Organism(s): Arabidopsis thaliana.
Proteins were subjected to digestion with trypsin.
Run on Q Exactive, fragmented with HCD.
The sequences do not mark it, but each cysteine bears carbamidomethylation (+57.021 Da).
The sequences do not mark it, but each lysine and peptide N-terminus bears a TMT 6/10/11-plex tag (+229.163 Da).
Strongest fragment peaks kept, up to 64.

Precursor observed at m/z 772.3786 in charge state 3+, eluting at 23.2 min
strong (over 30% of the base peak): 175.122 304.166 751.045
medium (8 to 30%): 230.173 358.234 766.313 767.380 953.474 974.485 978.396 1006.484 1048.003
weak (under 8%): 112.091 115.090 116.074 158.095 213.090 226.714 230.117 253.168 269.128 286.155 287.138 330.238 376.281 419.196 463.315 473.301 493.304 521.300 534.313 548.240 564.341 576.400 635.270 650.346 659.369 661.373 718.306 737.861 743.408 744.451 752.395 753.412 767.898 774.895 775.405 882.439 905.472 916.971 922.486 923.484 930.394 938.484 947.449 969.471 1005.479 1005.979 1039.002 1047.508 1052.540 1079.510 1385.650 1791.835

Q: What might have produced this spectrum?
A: QYETM(ox)AVLRPDMSEDER (confidence 85%); QYETMAVLRPDM(ox)SEDER (confidence 10%)
The site of the modification is ambiguous.

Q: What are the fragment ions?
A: {"175.122": "y1", "304.166": "y2", "419.196": "y3", "548.240": "y4", "635.270": "y5", "766.313": "y6", "978.396": "y8", "358.234": "b1", "521.300": "b2", "650.346": "b3", "969.471": "b6", "775.405": "b11++", "1006.484": "b15++", "158.095": "y1-NH3", "286.155": "y2-H2O", "287.138": "y2-NH3", "905.472": "b6-CH4SO", "330.238": "a1", "493.304": "a2", "751.045": "precursor-CH4SO+++", "213.090": "int. PD", "112.091": "immonium R-NH3", "230.173": "tag ion"}

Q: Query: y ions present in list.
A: y1, y2, y3, y4, y5, y6 and y8.

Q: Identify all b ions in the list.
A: b1, b2, b3, b6, b11 and b15.

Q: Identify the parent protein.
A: Small ribosomal subunit protein bS6c (RPS6, Q8VY91), residues 102 to 118; the same sequence is also encoded elsewhere (other genes: 1).